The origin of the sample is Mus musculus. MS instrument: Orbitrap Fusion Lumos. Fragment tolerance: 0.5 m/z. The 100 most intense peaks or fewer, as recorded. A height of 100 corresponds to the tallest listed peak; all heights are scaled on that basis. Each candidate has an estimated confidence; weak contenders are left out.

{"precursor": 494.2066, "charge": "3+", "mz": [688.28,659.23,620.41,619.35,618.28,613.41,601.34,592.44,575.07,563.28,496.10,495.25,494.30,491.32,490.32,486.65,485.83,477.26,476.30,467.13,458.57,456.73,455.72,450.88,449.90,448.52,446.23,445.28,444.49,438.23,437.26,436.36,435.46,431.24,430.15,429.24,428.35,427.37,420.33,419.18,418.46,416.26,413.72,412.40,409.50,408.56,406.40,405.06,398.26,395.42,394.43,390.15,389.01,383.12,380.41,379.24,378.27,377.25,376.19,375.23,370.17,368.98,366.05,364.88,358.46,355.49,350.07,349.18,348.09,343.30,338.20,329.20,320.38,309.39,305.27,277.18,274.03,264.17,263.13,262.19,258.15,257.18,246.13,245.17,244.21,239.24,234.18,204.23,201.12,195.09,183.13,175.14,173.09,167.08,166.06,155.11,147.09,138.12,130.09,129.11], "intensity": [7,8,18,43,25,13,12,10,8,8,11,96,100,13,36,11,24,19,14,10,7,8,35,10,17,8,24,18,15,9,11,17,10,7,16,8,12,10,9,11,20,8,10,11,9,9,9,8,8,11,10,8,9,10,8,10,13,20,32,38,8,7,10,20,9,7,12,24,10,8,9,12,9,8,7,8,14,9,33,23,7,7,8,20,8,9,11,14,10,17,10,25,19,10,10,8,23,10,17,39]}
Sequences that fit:
  EAGHGS[+79.9663]DKEDISR | 0.99
Mass error: -0.8 ppm | Share of listed intensity explained: 16% | Taxon: Mus musculus | Neutral mass: 1479.598 Da
Annotated peaks: y_1 +R at 175.14, y_2 +S at 262.19, y_3 +I at 375.23, y_4 +D at 490.32, y_5 +E at 619.35, b_2 +EA at 201.12, b_3 +G at 258.15, b_2-H2O at 183.13, a_2 at 173.09, y_4 13C at 491.32, y_5 13C at 620.41